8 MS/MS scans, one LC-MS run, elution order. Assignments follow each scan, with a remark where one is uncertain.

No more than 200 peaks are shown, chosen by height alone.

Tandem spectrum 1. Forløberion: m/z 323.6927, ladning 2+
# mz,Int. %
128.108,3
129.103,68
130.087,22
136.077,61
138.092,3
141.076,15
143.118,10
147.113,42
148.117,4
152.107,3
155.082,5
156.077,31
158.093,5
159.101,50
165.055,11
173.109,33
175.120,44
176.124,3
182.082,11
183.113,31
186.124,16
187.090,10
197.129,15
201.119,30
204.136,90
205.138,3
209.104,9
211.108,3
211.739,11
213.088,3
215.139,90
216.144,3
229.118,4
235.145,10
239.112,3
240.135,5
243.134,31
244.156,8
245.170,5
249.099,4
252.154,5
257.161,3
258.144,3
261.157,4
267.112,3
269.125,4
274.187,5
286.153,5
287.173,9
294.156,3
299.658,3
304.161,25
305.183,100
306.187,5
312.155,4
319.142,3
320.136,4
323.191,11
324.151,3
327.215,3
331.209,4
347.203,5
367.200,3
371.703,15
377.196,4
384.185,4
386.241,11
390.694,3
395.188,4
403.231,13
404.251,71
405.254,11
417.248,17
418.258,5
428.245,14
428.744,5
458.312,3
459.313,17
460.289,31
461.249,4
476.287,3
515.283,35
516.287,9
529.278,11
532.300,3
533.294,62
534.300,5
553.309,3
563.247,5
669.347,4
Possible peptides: unidentified

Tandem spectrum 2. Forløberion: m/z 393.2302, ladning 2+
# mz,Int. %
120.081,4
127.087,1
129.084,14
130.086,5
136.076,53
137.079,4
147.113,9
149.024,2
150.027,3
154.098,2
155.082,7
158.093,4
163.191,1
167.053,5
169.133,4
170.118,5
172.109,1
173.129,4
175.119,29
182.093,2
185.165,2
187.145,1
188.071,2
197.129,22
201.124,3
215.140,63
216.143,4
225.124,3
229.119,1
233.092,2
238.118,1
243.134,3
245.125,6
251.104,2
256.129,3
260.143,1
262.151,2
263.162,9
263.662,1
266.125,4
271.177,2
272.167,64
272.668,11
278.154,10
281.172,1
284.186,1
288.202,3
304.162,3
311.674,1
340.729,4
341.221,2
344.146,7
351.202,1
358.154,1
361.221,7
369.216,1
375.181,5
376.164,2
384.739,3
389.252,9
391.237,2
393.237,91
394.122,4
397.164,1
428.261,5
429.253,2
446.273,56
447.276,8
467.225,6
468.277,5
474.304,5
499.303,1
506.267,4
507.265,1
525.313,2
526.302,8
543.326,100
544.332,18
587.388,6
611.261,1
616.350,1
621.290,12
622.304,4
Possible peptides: {"EIPGTIR": "90%"}
Chemical formula: C34H60N10O11
Theoretical neutral mass: 784.4443 Da
Bonds covered: 5 of 6
Organism: Brucella abortus
Ions assigned: internal PG-CO at 127.09 | internal PG at 155.08 | y1-NH3 at 158.09 | y1 at 175.12 | a2 at 215.14 | a2 13C at 216.14 | b2-H2O at 225.12 | internal PGT-H2O at 238.12 | b2 at 243.13 | internal PGT at 256.13 | y5-H2O(2+) at 263.16 | y5-H2O(2+) 13C at 263.66 | y2-NH3 at 271.18 | y5(2+) at 272.17 | y5(2+) 13C at 272.67 | y2 at 288.20 | internal IPGT at 369.22 | y3 at 389.25 | y4-H2O at 428.26 | y4 at 446.27 | y4 13C at 447.28 | y5-H2O at 525.31 | y5-NH3 at 526.30 | y5 at 543.33 | y5 13C at 544.33

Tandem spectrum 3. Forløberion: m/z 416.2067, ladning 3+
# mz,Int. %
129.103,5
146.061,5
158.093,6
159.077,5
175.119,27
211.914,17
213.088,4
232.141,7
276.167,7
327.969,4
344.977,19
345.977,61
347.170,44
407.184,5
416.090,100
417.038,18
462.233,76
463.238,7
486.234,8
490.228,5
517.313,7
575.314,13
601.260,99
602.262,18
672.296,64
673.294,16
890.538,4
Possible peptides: {"NSQDGLDQLTR": "80%"}
Ions assigned: y1-NH3 at 158.09 | y1 at 175.12 | y2 at 276.17 | y4 at 517.31

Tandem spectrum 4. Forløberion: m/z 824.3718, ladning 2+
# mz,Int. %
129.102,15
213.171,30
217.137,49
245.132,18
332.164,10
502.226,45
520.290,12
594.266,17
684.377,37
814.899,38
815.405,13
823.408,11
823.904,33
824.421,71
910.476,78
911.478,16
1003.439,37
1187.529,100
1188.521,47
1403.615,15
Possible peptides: {"MISEPSPNC[Carbamidomethyl]SIC[Carbamidomethyl]PR": "90%"}
Chemical formula: C66H110N20O23S3
Theoretical neutral mass: 1646.7215 Da
Bonds covered: 4 of 13
Organism: Brucella abortus
Ions assigned: a2 at 217.14 | b2 at 245.13 | b3 at 332.16 | y8(2+) at 502.23 | y10(2+) at 594.27 | y8 at 1003.44 | y10 at 1187.53 | y12 at 1403.62

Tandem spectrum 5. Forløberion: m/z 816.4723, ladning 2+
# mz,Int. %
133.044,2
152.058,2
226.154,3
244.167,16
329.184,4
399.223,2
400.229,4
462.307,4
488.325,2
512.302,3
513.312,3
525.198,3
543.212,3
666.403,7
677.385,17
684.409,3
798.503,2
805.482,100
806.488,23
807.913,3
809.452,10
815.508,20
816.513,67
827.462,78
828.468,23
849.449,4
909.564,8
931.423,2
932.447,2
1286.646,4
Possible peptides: unknown

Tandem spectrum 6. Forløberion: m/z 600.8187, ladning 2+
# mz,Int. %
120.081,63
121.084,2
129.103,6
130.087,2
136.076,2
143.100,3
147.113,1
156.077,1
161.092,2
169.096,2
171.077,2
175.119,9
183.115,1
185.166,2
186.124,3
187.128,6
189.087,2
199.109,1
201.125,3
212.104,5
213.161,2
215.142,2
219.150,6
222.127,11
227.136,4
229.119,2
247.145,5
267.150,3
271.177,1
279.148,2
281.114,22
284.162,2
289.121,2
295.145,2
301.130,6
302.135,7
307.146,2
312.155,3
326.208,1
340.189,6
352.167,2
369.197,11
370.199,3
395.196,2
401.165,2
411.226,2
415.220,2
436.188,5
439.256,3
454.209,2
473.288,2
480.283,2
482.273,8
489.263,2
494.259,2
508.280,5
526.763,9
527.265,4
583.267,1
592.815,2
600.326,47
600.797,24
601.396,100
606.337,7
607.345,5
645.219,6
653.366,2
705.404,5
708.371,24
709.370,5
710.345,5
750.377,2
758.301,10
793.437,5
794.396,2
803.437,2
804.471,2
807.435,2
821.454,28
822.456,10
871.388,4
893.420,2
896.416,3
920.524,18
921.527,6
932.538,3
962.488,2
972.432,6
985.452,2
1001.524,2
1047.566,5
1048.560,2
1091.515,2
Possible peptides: {"GAGKPAPEIVFD": "50%"}
Ions assigned: Imm-F at 120.08 | Imm-F 13C at 121.08 | internal PA at 169.10 | internal IV-CO at 185.17 | internal GK at 186.12 | internal IV at 213.16 | internal VF-CO at 219.15 | internal VF at 247.15 | y2 at 281.11 | internal PEI at 340.19 | internal PAPE at 395.20 | b9(2+) at 411.23 | internal PEIV at 439.26 | b6 at 482.27 | y9(2+) at 508.28 | internal PAPEIV at 607.35 | b8 at 708.37 | b8 13C at 709.37 | b9-H2O at 803.44 | b9 at 821.45 | b9 13C at 822.46 | b10 at 920.52 | b10 13C at 921.53

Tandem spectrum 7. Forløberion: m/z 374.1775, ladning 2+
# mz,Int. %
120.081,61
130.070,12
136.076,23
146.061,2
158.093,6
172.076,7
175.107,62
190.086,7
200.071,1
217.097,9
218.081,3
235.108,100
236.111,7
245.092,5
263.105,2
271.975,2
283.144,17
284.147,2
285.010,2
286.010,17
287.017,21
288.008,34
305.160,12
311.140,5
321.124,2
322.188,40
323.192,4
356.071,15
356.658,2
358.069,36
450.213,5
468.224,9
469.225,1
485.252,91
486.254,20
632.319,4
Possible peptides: unknown

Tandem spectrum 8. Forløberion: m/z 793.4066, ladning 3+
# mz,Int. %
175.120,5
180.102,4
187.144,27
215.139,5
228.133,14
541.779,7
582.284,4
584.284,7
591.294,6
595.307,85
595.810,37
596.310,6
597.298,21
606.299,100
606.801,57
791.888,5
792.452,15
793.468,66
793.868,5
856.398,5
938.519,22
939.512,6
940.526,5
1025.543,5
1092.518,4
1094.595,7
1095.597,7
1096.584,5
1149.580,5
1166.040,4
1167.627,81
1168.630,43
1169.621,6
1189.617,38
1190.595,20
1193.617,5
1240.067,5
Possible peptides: no reliable match

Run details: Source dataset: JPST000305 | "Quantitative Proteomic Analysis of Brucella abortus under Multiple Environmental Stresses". Sample from Brucella abortus. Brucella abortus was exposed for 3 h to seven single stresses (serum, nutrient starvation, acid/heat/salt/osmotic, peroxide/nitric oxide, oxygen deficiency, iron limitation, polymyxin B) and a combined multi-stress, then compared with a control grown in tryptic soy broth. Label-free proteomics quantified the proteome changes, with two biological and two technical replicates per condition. Sample details: strain: 104-M; material: cells. The peptides come from proteins digested with trypsin. The mass spectrometer was Q Exactive.